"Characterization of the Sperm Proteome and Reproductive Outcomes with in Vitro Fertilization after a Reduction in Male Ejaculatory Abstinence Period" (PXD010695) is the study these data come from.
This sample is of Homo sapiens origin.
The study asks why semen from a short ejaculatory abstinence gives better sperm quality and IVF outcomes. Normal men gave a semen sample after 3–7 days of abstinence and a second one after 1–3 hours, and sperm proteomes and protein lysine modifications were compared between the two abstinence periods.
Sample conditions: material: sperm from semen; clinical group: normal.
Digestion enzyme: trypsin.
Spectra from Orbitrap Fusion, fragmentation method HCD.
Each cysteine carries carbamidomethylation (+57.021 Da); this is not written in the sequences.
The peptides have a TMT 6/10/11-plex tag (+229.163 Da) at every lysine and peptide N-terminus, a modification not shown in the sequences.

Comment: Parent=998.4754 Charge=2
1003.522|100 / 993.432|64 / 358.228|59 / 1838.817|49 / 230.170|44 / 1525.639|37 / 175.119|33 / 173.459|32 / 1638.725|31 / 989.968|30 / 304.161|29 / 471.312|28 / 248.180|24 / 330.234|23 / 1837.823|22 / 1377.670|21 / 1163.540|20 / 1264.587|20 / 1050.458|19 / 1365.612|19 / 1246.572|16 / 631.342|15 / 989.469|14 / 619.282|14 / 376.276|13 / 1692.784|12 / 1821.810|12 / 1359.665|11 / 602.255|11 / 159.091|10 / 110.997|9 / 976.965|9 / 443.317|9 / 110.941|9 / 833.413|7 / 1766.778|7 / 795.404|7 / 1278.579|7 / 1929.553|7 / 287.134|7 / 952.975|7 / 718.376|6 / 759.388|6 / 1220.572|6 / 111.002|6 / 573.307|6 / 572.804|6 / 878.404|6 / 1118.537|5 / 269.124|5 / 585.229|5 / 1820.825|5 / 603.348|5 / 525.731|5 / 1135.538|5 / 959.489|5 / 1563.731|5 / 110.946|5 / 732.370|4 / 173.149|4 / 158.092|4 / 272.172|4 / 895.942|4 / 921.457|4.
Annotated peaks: y1 at 175.119, y2 at 304.161, y4 at 619.282, y5 at 732.370, y6 at 833.413, y8 at 1003.522, y9 at 1118.537, y10 at 1278.579, y11 at 1365.612, y12 at 1525.639, y13 at 1638.725, b1 at 358.228, b2 at 471.312, b3 at 631.342, b4 at 718.376, b5 at 878.404, b6 at 993.432, b7 at 1050.458, b8 at 1163.540, b9 at 1264.587, b10 at 1377.670, b12 at 1692.784, y1-NH3 at 158.092, y2-NH3 at 287.134, y4-NH3 at 602.255, b9-H2O at 1246.572, b10-H2O at 1359.665, a1 at 330.234, a2 at 443.317, a3 at 603.348, a8 at 1135.538, prec-H2O^2 at 989.469, prec-NH3^2 at 989.968, immonium W at 159.091, tag ion at 230.170
Ranked matches:
  QICSCDGLTIWEER [99%]
Modifications: only the fixed ones
Precursor error: -1.5 ppm
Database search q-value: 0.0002
Protein match: Copper chaperone for superoxide dismutase (CCS, O14618)
Position in protein: 242-255
Organism: Homo sapiens
Observed mass: 1994.936 Da
Order taken from the database: W11-E12